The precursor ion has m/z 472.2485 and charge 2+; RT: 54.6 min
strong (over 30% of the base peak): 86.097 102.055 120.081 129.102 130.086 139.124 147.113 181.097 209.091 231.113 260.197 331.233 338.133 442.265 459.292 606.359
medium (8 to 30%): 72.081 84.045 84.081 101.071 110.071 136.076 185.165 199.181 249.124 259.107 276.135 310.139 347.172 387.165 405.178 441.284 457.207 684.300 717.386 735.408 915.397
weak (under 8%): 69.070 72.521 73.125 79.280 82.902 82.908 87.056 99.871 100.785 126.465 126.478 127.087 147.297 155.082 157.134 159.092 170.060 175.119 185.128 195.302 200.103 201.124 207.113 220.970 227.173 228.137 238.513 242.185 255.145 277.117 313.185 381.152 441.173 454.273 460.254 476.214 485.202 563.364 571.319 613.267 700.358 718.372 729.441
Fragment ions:
- a1, 84.05
- imm. K-NH3, 84.08
- imm. L/I, 86.10
- imm. Q, 101.07
- imm. E, 102.06
- imm. F, 120.08
- y1-H2O, 129.10
- y1-NH3, 130.09
- y1, 147.11
- AL-CO internal, 157.13
- a2, 181.10
- AL internal, 185.13
- QA internal, 200.10
- b2, 209.09
- y2-H2O, 242.19
- EF-CO internal, 249.12
- EF-H2O internal, 259.11
- y2, 260.20
- FQ internal, 276.14
- EF internal, 277.12
- a3, 310.14
- QAL internal, 313.19
- y3, 331.23
- b3, 338.13
- FQA internal, 347.17
- EFQ-H2O internal, 387.17
- EFQ internal, 405.18
- y4-H2O, 441.28
- y4-NH3, 442.27
- a4, 457.21
- y4, 459.29
- FQAL internal, 460.25
- EFQA internal, 476.21
- b4, 485.20
- y5, 606.36
- b5, 613.27
- b6, 684.30
- y6-H2O, 717.39
- y6-NH3, 718.37
- y6, 735.41
Match: [-17.0265]-QPEFQALK - 0.99
Calculated monoisotopic mass: 942.4811 Da
Species: Sordaria macrospora
Precursor neutral mass: 942.482 Da

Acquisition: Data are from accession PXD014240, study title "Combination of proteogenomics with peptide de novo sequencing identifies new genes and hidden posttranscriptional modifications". Sample source (organism): Sordaria macrospora. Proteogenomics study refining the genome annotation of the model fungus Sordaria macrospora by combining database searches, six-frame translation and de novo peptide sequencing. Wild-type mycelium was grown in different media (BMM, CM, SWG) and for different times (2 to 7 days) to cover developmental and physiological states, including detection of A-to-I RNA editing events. Experimental condition: strain: R19027 (wild type); genotype: wild type; genome: PRJNA391581; material: mycelium; time: 7 days; medium: BMM liquid medium; method: trypsin digestion, pH 8. The peptides result from digestion with trypsin.